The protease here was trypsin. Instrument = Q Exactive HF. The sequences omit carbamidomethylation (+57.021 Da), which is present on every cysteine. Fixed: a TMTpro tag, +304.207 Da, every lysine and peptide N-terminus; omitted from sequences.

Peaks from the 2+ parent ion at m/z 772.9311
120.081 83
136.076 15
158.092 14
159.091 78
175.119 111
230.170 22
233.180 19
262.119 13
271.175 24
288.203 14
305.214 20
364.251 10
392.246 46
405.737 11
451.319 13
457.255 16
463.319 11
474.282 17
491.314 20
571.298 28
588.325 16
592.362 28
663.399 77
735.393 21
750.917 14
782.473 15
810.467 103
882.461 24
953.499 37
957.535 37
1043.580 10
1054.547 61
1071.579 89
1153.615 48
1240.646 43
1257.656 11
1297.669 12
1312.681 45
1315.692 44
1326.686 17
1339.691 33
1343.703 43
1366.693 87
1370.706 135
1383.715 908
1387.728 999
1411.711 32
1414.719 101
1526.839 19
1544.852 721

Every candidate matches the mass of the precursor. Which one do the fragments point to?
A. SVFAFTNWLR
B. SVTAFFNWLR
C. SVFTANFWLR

It's B: SVTAFFNWLR. In terms of matched b and y ions, the counts are 11 for A, 17 for B and 11 for C.

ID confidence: very strong
Fragment annotation:
1544.85 → parent
175.12 → y1
810.47 → b5
1071.58 → b7
120.08 → imm. F
159.09 → imm. W
663.40 → b4
1054.55 → y8
1153.62 → y9
392.25 → b1
953.50 → y7
957.54 → b6
592.36 → b3
571.30 → y4-NH3
882.46 → y6
271.18 → y2-NH3
735.39 → y5
305.21 → intact tag
491.31 → b2
474.28 → y3
457.26 → y3-NH3
588.33 → y4
782.47 → a5
288.20 → y2
158.09 → y1-NH3
1257.66 → b8
463.32 → a2
364.25 → a1
1043.58 → a7